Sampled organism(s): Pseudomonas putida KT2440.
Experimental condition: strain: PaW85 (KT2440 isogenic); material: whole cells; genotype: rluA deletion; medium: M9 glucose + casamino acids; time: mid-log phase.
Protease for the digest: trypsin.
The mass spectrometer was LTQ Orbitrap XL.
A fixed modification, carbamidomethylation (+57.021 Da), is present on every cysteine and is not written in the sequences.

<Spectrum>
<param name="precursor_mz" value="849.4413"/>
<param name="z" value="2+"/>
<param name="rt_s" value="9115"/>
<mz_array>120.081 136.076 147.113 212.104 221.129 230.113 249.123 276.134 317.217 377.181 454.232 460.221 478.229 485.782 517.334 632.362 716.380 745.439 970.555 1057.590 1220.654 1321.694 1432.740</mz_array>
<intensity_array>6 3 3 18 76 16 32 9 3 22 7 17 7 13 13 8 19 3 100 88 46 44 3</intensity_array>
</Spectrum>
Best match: TFQTYSPQIDSLAVK
Reliability: secure, 99%
Modified residues: none
Theoretical neutral mass: 1696.8672 Da
Precursor mass error: +0.5 ppm
Explained intensity: 100%
Bond coverage: 10 of 14
Protein's organism: Pseudomonas putida
Neutral mass: 1696.868 Da
Residues the ladder does not order: T1-F2, P7-Q8, S11-L12, A13-V14
Assignments: 970.555 = y9; 1057.590 = y10; 221.129 = a2; 1220.654 = y11; 1321.694 = y12; 249.123 = b2; 377.181 = b3; 716.380 = y13-18^2+; 212.104 = int. QT-18; 460.221 = b4-18; 230.113 = int. QT; 517.334 = y5; 485.782 = y9^2+; 276.134 = int. FQ; 632.362 = y6; 478.229 = b4; 454.232 = int. PQID; 120.081 = Imm-F; 745.439 = y7; 136.076 = Imm-Y; 147.113 = y1; 317.217 = y3; 1432.740 = y13-17